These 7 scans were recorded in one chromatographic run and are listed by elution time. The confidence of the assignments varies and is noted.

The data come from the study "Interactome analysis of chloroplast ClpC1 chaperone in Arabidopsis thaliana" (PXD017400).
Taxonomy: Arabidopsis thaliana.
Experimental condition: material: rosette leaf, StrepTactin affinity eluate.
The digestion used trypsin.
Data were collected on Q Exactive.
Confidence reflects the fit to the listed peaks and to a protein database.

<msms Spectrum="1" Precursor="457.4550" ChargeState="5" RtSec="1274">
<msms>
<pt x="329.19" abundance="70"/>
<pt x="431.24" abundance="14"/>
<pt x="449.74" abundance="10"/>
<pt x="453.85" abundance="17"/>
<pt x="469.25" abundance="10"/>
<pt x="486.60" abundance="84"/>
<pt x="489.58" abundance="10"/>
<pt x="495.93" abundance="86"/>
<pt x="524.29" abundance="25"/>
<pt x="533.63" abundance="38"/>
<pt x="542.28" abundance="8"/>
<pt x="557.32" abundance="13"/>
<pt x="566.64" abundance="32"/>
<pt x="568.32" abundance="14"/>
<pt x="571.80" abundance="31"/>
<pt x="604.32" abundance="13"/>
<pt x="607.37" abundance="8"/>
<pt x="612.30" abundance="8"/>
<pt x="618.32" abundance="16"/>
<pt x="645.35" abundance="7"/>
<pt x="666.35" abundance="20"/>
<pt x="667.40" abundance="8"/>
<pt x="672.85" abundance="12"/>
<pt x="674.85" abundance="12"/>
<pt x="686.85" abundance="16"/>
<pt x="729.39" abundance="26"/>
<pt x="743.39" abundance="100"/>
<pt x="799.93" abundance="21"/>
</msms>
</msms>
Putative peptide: IHKDLLKNEC[Carbamidomethyl]PHIVVGTPGR
Confidence: medium, 75%
Could also be: none
Peak identities: y3 = 329.19, parent-H2O^5 = 453.85, y5-H2O = 469.25, b12+++ = 495.93, b13+++ = 533.63, b14+++ = 566.64, y6-H2O = 568.32, b5 = 607.37, b11-NH3++ = 666.35, y7-H2O = 667.40, b11++ = 674.85, b12++ = 743.39, b13++ = 799.93

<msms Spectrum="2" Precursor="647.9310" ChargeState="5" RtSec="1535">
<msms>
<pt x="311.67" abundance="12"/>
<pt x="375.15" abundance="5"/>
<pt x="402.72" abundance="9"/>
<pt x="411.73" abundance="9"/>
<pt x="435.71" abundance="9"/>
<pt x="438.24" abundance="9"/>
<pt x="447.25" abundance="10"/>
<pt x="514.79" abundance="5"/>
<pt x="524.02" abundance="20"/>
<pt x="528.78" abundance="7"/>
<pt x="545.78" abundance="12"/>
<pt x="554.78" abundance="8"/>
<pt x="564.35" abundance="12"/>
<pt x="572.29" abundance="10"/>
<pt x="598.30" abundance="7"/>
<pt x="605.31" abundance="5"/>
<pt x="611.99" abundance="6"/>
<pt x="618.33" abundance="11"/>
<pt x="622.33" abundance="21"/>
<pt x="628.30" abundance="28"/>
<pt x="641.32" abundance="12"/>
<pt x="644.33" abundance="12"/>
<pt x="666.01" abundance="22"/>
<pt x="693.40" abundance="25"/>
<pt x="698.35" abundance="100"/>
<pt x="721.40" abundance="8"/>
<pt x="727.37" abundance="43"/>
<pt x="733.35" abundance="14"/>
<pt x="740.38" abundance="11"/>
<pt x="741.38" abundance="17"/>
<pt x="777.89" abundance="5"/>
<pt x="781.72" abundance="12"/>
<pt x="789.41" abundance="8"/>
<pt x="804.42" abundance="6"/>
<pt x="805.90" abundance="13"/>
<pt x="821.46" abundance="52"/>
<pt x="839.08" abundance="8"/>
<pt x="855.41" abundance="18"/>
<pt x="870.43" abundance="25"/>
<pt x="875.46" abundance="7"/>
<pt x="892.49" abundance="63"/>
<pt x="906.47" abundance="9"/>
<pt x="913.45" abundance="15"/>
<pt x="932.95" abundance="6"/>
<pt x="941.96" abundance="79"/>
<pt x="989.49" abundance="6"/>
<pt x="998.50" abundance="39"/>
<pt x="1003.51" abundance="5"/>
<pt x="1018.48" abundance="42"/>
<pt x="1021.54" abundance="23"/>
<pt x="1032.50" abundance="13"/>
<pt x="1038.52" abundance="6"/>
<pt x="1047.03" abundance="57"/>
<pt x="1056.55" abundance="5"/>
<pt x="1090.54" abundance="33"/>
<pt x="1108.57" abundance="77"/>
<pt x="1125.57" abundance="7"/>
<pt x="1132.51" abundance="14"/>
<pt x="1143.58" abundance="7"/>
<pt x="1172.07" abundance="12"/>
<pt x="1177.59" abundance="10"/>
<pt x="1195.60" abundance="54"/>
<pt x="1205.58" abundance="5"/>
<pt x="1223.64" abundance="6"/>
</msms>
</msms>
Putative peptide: KNEIHVTAYSPLGSQEGGRDLIHDQTVDR
Confidence: high, 99%
Could also be: none
Modified residues: none
Molecular formula: C137H219N43O48
Theoretical neutral mass: 3234.6018 Da
Bonds covered: 14 of 28
Peak identities: b5++ = 311.67, b7-H2O++ = 402.72, b7++ = 411.73, y7++ = 435.71, b8-H2O++ = 438.24, b8++ = 447.25, b9++ = 528.78, b10++ = 572.29, b5-NH3 = 605.31, y5 = 618.33, b5 = 622.33, y17+++ = 628.30, parent-H2O^5 = 644.33, y18+++ = 666.01, y19+++ = 698.35, b6 = 721.40, y20+++ = 727.37, y6 = 733.35, b14-H2O++ = 740.38, y13++ = 741.38, y21+++ = 781.72, b22+++ = 789.41, b7-H2O = 804.42, y14++ = 805.90, y23+++ = 839.08, y16++ = 913.45, y17-H2O++ = 932.95, y17++ = 941.96, y18-H2O++ = 989.49, y18++ = 998.50, y19++ = 1047.03, b9 = 1056.55, y20++ = 1090.54, b10-H2O = 1125.57, b10 = 1143.58, y21++ = 1172.07
Apparently also in the isolation window: VSSEAQEYILR (2+, m/z 647.84): y4 = 564.35, y5 = 693.40, y6 = 821.46, y7 = 892.49, y8 = 1021.54, y9 = 1108.57, y10 = 1195.60

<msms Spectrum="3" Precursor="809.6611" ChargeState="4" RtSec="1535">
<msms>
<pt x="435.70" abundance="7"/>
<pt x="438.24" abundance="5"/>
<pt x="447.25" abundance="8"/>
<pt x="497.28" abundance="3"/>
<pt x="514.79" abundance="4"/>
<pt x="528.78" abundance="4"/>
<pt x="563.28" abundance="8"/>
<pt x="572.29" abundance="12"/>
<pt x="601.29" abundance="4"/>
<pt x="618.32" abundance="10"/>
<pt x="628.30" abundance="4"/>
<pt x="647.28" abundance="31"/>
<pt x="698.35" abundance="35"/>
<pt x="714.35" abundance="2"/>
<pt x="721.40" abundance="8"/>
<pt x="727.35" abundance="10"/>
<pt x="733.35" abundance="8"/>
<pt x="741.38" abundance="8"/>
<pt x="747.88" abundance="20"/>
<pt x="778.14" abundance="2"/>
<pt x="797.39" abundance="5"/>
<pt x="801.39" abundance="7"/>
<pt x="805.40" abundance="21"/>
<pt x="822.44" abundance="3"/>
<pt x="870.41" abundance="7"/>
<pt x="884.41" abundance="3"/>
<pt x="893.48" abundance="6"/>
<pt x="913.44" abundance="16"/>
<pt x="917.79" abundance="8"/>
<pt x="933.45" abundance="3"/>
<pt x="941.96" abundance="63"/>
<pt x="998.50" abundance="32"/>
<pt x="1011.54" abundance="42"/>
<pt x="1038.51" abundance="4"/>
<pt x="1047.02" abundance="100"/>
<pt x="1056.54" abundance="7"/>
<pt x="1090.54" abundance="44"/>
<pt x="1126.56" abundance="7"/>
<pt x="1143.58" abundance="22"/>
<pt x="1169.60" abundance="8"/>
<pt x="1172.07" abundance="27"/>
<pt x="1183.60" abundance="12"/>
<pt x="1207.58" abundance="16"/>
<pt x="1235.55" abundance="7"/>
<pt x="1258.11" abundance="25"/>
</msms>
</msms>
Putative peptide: KNEIHVTAYSPLGSQEGGRDLIHDQTVDR
Confidence: fairly high, 90%
Could also be: none
Modified residues: none
Molecular formula: C137H219N43O48
Theoretical neutral mass: 3234.6018 Da
Bonds covered: 13 of 28
Peak identities: y7++ = 435.70, b8-H2O++ = 438.24, b8++ = 447.25, b9++ = 528.78, b10-H2O++ = 563.28, b10++ = 572.29, y5-NH3 = 601.29, y5 = 618.32, y17+++ = 628.30, y19+++ = 698.35, b6 = 721.40, y20+++ = 727.35, y6 = 733.35, y13++ = 741.38, y14-NH3++ = 797.39, y22+++ = 805.40, b7 = 822.44, y7 = 870.41, b8 = 893.48, y16++ = 913.44, y25+++ = 917.79, y17-NH3++ = 933.45, y17++ = 941.96, y18++ = 998.50, y19-NH3++ = 1038.51, y19++ = 1047.02, b9 = 1056.54, y20++ = 1090.54, b10-NH3 = 1126.56, b10 = 1143.58, y21++ = 1172.07, b22++ = 1183.60, y22++ = 1207.58, y23++ = 1258.11

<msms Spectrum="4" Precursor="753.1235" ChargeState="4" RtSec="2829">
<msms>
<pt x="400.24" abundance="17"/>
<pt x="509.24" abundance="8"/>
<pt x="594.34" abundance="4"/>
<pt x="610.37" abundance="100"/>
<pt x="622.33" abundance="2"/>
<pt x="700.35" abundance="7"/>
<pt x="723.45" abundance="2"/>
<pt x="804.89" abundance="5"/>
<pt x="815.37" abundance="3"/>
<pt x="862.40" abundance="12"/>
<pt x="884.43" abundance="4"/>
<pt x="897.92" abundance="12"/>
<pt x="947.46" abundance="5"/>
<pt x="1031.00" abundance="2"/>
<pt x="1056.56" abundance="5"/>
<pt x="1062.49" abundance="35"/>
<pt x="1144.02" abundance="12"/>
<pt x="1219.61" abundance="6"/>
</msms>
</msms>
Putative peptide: GDNKWVDKIYELM[Oxidation]DAVDDYIPIPQR
Confidence: high, 99%
Could also be: none
Modified residues: oxidation on M13
Molecular formula: C135H205N33O43S
Theoretical neutral mass: 3008.4590 Da
Bonds covered: 12 of 24
Peak identities: y3 = 400.24, y5 = 610.37, b6 = 700.35, y6 = 723.45, b13++ = 804.89, b7 = 815.37, b14++ = 862.40, b15++ = 897.92, b16++ = 947.46, b9 = 1056.56, b18++ = 1062.49, b19++ = 1144.02, b10 = 1219.61

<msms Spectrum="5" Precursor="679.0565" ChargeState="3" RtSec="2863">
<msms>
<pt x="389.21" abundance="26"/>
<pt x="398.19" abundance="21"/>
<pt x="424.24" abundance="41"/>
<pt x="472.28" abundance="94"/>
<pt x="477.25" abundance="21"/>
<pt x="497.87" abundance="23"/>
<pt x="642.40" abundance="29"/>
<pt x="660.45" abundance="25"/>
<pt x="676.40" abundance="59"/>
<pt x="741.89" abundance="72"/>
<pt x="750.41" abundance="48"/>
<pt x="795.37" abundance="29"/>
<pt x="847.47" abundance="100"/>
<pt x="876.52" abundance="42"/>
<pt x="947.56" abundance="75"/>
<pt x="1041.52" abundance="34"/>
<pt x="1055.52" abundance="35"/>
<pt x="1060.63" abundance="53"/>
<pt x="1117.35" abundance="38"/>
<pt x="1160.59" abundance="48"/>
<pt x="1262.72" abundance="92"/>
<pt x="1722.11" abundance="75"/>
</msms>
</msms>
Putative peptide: TTLTAALTMALASIGSSVAKK
Confidence: fairly high, 90%
Could also be: none
Modified residues: none
Molecular formula: C88H159N23O29S
Theoretical neutral mass: 2034.1395 Da
Bonds covered: 5 of 20
Peak identities: y7 = 676.40, y9 = 876.52, y10 = 947.56, y11 = 1060.63, y13 = 1262.72

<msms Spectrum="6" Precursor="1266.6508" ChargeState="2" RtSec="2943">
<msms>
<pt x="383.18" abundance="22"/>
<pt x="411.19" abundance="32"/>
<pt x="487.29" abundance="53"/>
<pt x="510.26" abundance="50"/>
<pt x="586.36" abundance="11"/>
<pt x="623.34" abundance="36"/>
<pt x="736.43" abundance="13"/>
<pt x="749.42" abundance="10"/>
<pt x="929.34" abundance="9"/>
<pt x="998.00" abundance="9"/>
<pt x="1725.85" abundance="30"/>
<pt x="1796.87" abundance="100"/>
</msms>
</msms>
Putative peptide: [Gln->pyro-Glu]-QEGLVLLADEVYQENVYVPDKK
Confidence: fairly high, 90%
Could also be: none
Modified residues: cyclisation to pyroglutamate on the N-terminus
Molecular formula: C115H178N26O38
Theoretical neutral mass: 2531.2795 Da
Bonds covered: 8 of 21
Peak identities: b4 = 411.19, y4 = 487.29, b5 = 510.26, y5 = 586.36, b6 = 623.34, b7 = 736.43, y6 = 749.42, y14 = 1725.85, y15 = 1796.87

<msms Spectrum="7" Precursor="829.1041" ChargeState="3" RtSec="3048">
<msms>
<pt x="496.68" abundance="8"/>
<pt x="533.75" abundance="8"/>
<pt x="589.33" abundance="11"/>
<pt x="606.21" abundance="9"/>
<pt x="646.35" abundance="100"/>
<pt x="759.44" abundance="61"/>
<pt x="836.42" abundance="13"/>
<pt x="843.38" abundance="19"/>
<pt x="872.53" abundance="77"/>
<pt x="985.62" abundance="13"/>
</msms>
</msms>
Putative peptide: AEATDVANAVLDGSDAILLGAETLR
Confidence: fairly high, 90%
Could also be: none
Modified residues: none
Molecular formula: C105H177N29O40
Theoretical neutral mass: 2484.2708 Da
Bonds covered: 6 of 24
Peak identities: y5 = 589.33, y6 = 646.35, y7 = 759.44, b9 = 843.38, y8 = 872.53, y9 = 985.62